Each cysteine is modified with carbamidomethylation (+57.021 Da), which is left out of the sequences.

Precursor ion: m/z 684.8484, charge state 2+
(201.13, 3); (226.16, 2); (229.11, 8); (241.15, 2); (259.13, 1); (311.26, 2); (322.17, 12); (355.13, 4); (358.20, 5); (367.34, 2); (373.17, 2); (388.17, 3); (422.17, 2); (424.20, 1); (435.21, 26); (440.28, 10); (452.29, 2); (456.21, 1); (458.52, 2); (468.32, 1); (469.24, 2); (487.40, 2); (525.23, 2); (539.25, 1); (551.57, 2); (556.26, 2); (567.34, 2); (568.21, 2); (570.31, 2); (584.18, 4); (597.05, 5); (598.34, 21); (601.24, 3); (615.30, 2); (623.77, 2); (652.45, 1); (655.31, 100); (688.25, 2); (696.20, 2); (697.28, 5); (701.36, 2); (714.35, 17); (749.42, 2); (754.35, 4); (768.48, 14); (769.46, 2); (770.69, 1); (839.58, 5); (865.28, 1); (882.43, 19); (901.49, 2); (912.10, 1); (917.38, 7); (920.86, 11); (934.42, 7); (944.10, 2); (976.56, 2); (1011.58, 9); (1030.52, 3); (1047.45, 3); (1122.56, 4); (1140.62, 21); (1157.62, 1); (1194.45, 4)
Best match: VEEENIGYLFR
Reliability: 0.99
Elemental formula: C62H93N15O20 | Calculated mass: 1367.6721 Da | Mass error: +7.4 ppm | Share of listed intensity explained: 76% | Protein: Isopentenyl-diphosphate delta-isomerase (Type II), putative (CGC20_14125, A0A3Q8IQB4) | Taxon: Leishmania donovani | Precursor neutral mass: 1367.682 Da | Order taken from the database: V1-E2
Annotation: 322.17 -> y2 | 435.21 -> y3 | 598.34 -> y4 | 655.31 -> y5 | 768.48 -> y6 | 882.43 -> y7 | 1011.58 -> y8 | 1140.62 -> y9 | 229.11 -> b2 | 358.20 -> b3 | 601.24 -> b5 | 714.35 -> b6 | 934.42 -> b8 | 1047.45 -> b9 | 1194.45 -> b10 | 1122.56 -> y9-H2O | 469.24 -> b4-H2O | 584.18 -> b5-NH3 | 697.28 -> b6-NH3 | 754.35 -> b7-NH3 | 917.38 -> b8-NH3 | 1030.52 -> b9-NH3 | 201.13 -> a2 | 769.46 -> y6 isotope

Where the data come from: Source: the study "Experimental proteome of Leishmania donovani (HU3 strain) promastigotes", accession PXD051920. The sample is from Leishmania donovani. Digestion enzyme: trypsin. Which instrument? LTQ Orbitrap Velos. Expect fragment mass errors of up to 0.5 m/z.